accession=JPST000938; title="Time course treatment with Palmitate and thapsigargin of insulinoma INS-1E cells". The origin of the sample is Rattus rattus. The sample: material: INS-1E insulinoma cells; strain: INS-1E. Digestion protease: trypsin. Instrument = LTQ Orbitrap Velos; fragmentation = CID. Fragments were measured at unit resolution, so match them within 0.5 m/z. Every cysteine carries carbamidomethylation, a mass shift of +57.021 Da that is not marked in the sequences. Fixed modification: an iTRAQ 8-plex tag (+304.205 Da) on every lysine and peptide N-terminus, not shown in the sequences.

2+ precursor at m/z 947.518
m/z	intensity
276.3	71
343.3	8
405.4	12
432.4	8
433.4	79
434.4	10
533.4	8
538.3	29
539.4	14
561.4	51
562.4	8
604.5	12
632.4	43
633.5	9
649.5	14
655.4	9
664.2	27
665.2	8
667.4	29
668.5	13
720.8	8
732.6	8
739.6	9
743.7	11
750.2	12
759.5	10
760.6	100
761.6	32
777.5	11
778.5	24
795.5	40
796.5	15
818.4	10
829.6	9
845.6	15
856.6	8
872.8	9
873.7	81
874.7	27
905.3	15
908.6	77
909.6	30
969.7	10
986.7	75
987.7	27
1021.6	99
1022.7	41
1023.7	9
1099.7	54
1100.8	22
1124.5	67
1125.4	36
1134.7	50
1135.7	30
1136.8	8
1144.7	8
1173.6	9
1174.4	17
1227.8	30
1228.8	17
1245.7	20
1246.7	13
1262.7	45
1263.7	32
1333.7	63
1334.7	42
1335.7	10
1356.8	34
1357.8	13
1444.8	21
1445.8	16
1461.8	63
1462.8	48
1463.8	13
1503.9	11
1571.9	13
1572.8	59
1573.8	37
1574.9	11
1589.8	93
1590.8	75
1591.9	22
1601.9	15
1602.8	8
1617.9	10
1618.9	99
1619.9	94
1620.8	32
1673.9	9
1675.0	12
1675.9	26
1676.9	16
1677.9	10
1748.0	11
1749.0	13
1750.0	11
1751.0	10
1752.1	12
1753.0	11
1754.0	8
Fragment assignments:
  276.3 y2
  538.3 y4
  667.4 y5
  795.5 y6
  908.6 y7
  1021.6 y8
  1134.7 y9
  1262.7 y10
  1333.7 y11
  1461.8 y12
  433.4 b1
  561.4 b2
  632.4 b3
  760.6 b4
  873.7 b5
  986.7 b6
  1099.7 b7
  1227.8 b8
  1356.8 b9
  1503.9 b10
  1618.9 b11
  777.5 y6-H2O
  1245.7 y10-NH3
  856.6 b5-NH3
  969.7 b6-NH3
  1601.9 b11-NH3
  405.4 a1
  533.4 a2
  604.5 a3
  732.6 a4
  845.6 a5
  434.4 b1 13C
  562.4 b2 13C
  633.5 b3 13C
  668.5 y5 13C
  761.6 b4 13C
  796.5 y6 13C
  874.7 b5 13C
  909.6 y7 13C
  987.7 b6 13C
  1022.7 y8 13C
  1100.8 b7 13C
  1135.7 y9 13C
  1228.8 b8 13C
  1246.7 y10-NH3 13C
  1263.7 y10 13C
  1334.7 y11 13C
  1357.8 b9 13C
  1462.8 y12 13C
  1602.8 b11-NH3 13C
  1619.9 b11 13C
Possible sequences:
1) QQAQILLQEFDTR (very high)
Molecular formula: C76[13C]7H136N23[15N]O26 | Explained intensity: 67% | Bonds covered: 11 of 12 | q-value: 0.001 | Observed mass: 1893.021 Da